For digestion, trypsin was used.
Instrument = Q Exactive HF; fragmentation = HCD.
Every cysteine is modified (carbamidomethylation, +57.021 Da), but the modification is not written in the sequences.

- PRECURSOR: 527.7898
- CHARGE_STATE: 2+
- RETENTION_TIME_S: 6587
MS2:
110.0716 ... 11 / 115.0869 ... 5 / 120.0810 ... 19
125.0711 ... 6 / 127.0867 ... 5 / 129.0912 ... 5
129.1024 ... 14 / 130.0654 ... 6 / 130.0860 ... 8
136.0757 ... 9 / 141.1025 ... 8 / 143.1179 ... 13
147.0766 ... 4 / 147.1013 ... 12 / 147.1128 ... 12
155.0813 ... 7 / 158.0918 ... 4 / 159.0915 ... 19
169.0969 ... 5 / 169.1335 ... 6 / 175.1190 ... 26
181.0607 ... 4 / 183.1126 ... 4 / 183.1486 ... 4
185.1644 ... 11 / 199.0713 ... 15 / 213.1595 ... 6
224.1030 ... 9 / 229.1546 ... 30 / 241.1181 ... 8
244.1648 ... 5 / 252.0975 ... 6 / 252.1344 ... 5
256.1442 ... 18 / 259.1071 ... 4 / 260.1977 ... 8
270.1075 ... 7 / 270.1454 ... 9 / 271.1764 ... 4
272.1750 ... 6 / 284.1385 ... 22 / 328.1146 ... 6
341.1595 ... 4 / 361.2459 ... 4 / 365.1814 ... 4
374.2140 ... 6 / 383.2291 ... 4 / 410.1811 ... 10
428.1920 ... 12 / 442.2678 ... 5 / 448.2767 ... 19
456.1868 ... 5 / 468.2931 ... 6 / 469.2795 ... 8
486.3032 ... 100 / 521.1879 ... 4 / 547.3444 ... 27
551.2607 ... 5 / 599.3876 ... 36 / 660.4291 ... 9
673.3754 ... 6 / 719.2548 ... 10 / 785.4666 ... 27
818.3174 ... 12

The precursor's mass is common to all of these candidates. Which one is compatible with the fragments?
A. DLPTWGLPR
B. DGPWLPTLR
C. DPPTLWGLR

B, DGPWLPTLR. Counting the matched b and y ions gives 2 for A, 6 for B and 1 for C.

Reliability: 99%
Peaks accounted for: 486.3032 -> y(4) | 599.3876 -> y(5) | 785.4666 -> y(6) | 175.1190 -> y(1) | 159.0915 -> imm(W) | 428.1920 -> a(4) | 469.2795 -> y(4)-NH3 | 270.1075 -> b(3) | 468.2931 -> y(4)-H2O | 252.0975 -> b(3)-H2O | 456.1868 -> b(4) | 551.2607 -> b(5)-H2O | 341.1595 -> int GPW | 158.0918 -> y(1)-NH3 | 271.1764 -> y(2)-NH3